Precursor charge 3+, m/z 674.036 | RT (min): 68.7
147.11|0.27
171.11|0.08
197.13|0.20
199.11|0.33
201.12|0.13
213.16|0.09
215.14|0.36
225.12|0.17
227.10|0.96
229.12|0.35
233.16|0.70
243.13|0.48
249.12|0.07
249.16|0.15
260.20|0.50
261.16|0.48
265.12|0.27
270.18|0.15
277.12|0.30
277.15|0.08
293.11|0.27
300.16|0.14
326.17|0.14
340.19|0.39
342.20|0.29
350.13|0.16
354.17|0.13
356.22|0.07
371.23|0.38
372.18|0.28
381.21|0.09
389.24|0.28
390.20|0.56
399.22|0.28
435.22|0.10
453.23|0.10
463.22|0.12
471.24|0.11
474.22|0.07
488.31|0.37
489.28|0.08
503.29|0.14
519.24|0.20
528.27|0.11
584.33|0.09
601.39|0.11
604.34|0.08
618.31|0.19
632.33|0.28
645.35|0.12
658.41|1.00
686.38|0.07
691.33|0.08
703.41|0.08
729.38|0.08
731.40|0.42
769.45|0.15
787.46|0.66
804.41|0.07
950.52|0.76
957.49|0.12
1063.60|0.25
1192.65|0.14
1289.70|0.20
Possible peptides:
1. LFELEVPEIYEGIVEIK - almost certain, 99%
Modified residues: none
Calculated monoisotopic mass: 2019.0816 Da
Observed mass: 2019.086 Da
What each peak is: 147.11 y1; 171.11 internal GI; 197.13 internal VP; 199.11 internal PE-CO; 201.12 internal EV-CO; 213.16 internal IV; 215.14 internal EL-CO; 225.12 internal EL-H2O; 227.10 internal PE; 229.12 internal EV; 233.16 a2; 243.13 internal EL; 249.12 internal FE-CO; 249.16 internal IY-CO; 260.20 y2; 261.16 b2; 265.12 internal YE-CO; 270.18 internal GIV; 277.12 internal FE; 277.15 internal IY; 293.11 internal YE; 300.16 internal EGI; 326.17 internal EVP; 340.19 internal PEI; 342.20 internal LEV; 350.13 internal YEG; 354.17 internal ELE-H2O; 371.23 y3-H2O; 372.18 internal ELE; 389.24 y3; 390.20 b3; 399.22 internal EGIV; 463.22 internal IYEG; 471.24 internal ELEV; 488.31 y4; 503.29 b4; 519.24 internal FELE; 601.39 y5; 604.34 a5; 632.33 b5; 645.35 y11 2+; 658.41 y6; 686.38 y12-NH3 2+; 703.41 a6; 731.40 b6; 769.45 y7-H2O; 787.46 y7; 950.52 y8; 957.49 b8; 1063.60 y9; 1192.65 y10; 1289.70 y11

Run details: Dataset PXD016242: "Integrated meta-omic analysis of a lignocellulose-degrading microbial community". Experimental condition: organism: SEM1b microbial consortium (Ruminiclostridium thermocellum, Coprothermobacter proteolyticus, Methanothermobacter thermautotrophicus and others); material: cells from culture; medium: spruce cellulose medium; time: 23 h. Digestion enzyme: trypsin. Spectra from Q Exactive, fragmentation method HCD.